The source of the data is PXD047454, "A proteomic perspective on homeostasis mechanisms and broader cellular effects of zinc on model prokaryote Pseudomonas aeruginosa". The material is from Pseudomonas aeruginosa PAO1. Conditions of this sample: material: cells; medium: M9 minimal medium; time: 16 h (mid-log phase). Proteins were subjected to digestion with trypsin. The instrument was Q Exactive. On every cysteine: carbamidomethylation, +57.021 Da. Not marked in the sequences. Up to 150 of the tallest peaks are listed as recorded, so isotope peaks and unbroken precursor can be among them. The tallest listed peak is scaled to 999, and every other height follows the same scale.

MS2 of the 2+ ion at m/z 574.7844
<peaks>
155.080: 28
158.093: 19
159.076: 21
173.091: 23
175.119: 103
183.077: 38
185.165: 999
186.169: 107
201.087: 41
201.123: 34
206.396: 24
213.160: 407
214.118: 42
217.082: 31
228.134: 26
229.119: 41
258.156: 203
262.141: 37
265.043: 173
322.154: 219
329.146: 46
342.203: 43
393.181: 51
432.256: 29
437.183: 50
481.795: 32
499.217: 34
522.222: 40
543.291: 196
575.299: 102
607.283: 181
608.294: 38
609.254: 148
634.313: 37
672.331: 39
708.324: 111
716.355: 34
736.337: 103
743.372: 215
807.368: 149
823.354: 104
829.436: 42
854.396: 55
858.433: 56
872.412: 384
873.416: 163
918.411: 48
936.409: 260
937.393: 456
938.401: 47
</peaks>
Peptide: IVEAEGLDM[+15.9949]R - confident
Elemental formula: C47H81N13O18S
Mass error: -0.1 ppm
Matched intensity: 69%
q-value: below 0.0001
Stretches of unproven order: I1-V2, G6-L7
What each peak is: y1-NH3 = 158.09, internal EA-CO = 173.09, y1 = 175.12, internal EA-H2O = 183.08, a2 = 185.17, a2 isotope = 186.17, internal EA = 201.09, internal VE-CO = 201.12, b2 = 213.16, internal VE = 229.12, y2-CH4SO = 258.16, y2 = 322.15, b3 = 342.20, y3 = 437.18, y5-CH4SO = 543.29, y5 = 607.28, y6-CH4SO = 672.33, y6 = 736.34, y7-CH4SO = 743.37, y7 = 807.37, y8-CH4SO = 872.41, y8-CH4SO isotope = 873.42, y8-H2O = 918.41, y8 = 936.41
Likely co-fragmented peptide: VINDVSEMDK/2 at m/z 575.28, with y2 = 262.14, y3 = 393.18, y4 = 522.22, y5 = 609.25, y6 = 708.32, y7 = 823.35, y8 = 937.39